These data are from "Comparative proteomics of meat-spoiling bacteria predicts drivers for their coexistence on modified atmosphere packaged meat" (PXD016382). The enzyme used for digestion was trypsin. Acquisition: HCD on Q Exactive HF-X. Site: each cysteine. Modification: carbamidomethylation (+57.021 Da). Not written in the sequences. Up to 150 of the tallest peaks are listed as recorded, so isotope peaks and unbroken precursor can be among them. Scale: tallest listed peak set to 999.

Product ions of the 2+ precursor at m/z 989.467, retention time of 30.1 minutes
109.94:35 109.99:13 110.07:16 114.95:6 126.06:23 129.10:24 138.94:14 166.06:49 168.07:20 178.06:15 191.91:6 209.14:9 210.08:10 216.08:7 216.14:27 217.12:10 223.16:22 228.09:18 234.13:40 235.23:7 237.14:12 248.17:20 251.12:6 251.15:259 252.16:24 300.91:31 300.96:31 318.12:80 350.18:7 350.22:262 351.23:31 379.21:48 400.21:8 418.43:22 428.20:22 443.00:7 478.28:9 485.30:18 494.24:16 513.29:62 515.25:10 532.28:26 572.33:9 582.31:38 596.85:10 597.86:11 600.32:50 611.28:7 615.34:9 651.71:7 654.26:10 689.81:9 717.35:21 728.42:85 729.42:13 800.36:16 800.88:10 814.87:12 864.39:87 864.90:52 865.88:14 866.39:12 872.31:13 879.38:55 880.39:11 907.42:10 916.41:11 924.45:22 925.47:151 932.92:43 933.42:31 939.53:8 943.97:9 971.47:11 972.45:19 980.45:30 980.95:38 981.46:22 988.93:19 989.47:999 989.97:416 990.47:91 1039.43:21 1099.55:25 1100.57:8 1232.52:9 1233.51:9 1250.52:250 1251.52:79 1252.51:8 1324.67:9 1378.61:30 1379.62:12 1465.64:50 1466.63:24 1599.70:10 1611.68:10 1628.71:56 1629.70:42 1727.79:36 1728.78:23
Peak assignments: 110.07: imm. H; 129.10: y1-H2O; 209.14: internal HV-CO; 216.14: internal SK; 223.16: a2; 237.14: internal HV; 248.17: y2; 251.15: b2; 252.16: b2 isotope; 350.22: b3; 351.23: b3 isotope; 379.21: y3; 400.21: internal HVY; 478.28: internal VYSK; 485.30: a4; 494.24: y4; 513.29: b4; 572.33: a5; 582.31: b5-H2O; 600.32: b5; 654.26: y5; 689.81: y11 2+; 728.42: b6; 729.42: b6 isotope; 800.36: b13 2+; 814.87: y13 2+; 864.39: y14 2+; 864.90: y14 2+ isotope; 865.88: b14 2+; 866.39: b14 2+ isotope; 879.38: y7; 907.42: b15-H2O 2+; 916.41: b15 2+; 932.92: y15 2+; 933.42: y15 2+ isotope; 939.53: b8; 980.45: precursor-H2O 2+; 980.95: precursor-H2O 2+ isotope; 981.46: precursor-H2O 2+ 2nd isotope; 989.47: precursor 2+; 989.97: precursor 2+ isotope; 990.47: precursor 2+ 2nd isotope; 1039.43: y8; 1099.55: b9; 1100.57: b9 isotope; 1250.52: y10; 1251.52: y10 isotope; 1324.67: b11; 1378.61: y11; 1379.62: y11 isotope; 1465.64: y12; 1466.63: y12 isotope; 1599.70: b13; 1611.68: y13-NH3; 1628.71: y13; 1629.70: y13 isotope; 1727.79: y14
Match: IHVYSKPNCPQCDMTK (prob. 0.99)
Formula: C83H132N24O26S3
Theoretical neutral mass: 1976.8907 Da
Share of listed intensity explained: 81%
Backbone bonds with an ion: 13 of 15
Source protein: NrdH-redoxin (CKN69_03925, A0A2R7ZU28)
Protein positions: 4-19
Observed mass: 1976.919 Da
Stretches of unproven order: P7-N8, P10-Q11